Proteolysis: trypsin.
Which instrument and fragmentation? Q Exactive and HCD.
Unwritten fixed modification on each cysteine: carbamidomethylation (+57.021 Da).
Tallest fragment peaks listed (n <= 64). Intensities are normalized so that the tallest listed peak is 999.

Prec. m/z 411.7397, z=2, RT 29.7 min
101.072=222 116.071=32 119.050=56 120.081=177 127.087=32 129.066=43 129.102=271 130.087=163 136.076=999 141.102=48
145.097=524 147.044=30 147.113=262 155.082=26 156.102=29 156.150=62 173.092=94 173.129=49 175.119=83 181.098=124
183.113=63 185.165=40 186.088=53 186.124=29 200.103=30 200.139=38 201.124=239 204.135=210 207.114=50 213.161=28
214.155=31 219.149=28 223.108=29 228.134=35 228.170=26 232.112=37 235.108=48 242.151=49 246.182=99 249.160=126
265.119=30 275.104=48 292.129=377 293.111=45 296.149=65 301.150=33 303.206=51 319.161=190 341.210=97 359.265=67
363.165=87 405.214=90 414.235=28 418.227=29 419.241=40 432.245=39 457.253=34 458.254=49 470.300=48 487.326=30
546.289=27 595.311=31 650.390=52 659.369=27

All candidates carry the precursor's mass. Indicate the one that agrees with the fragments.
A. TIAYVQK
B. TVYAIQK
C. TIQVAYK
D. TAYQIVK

D

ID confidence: 99%
Assignments: [(101.072, "imm. Q"), (129.102, "y1-H2O"), (130.087, "y1-NH3"), (136.076, "imm. Y"), (145.097, "a2"), (147.113, "y1"), (155.082, "b2-H2O"), (173.092, "b2"), (228.170, "y2-H2O"), (246.182, "y2"), (359.265, "y3"), (363.165, "int. AYQ"), (405.214, "int. YQI"), (470.300, "y4-NH3"), (487.326, "y4"), (650.390, "y5")]